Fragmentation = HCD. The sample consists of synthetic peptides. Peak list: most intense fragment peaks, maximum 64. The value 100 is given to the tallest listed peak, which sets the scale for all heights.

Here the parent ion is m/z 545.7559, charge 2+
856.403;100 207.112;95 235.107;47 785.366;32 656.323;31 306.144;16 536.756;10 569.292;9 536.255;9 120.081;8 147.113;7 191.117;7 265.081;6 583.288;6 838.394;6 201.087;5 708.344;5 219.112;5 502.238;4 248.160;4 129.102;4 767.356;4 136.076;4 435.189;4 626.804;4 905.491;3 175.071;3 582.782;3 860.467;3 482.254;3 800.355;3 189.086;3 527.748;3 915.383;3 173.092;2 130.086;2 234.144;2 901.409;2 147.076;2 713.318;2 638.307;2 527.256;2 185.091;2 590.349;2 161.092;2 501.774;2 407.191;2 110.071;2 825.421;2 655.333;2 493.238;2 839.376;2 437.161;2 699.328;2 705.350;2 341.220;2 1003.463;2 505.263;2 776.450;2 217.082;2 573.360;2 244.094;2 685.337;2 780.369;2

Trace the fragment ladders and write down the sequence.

Taking the precursor at m/z 545.7559 with its charge of 2+, we get a neutral mass of 1089.497 Da.

y series from the C-terminal end, starting value H2O + H+ (19.018):
y1 147.113: +128.095 = K
y2 248.160: +101.047 = T
y ion 569.292: +321.132 = a gap, not read here
y ion 656.323: +87.031 = S
y ion 785.366: +129.043 = E
y ion 856.403: +71.037 = A
y ion 1003.463: +147.060 = F
From the final y ion to the full peptide (MH+): 87.04 = S

b ladder as read from the N-terminus, with a proton (1.007) as the base:
b2 235.107: +234.100 = a gap, perhaps A + Y, or F + S, or H + P
b3 306.144: +71.037 = A
b4 435.189: +129.045 = E

What the steps support is SFAES[321.132]TK; they leave the rest open.

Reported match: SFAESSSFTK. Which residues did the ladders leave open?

SSF accounts for the 321.132 gap (calc. 321.132).
The whole peptide comes to 1089.498 Da, against 1089.497 measured.

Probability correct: 99%
Peaks accounted for: 120.081 (immonium F) | 129.102 (y1-H2O) | 130.086 (y1-NH3) | 147.076 (internal-SS-CO) | 147.113 (y1) | 173.092 (internal-AE-CO) | 175.071 (internal-SS) | 189.086 (internal-ES-CO) | 191.117 (internal-FA-CO) | 201.087 (internal-AE) | 207.112 (a2) | 217.082 (internal-ES) | 219.112 (internal-FA) | 235.107 (b2) | 248.160 (y2) | 306.144 (b3) | 407.191 (a4) | 435.189 (b4) | 493.238 (y9-H2O^2) | 502.238 (y9^2) | 569.292 (y5) | 638.307 (y6-H2O) | 656.323 (y6) | 767.356 (y7-H2O) | 785.366 (y7) | 838.394 (y8-H2O) | 839.376 (y8-NH3) | 856.403 (y8) | 1003.463 (y9)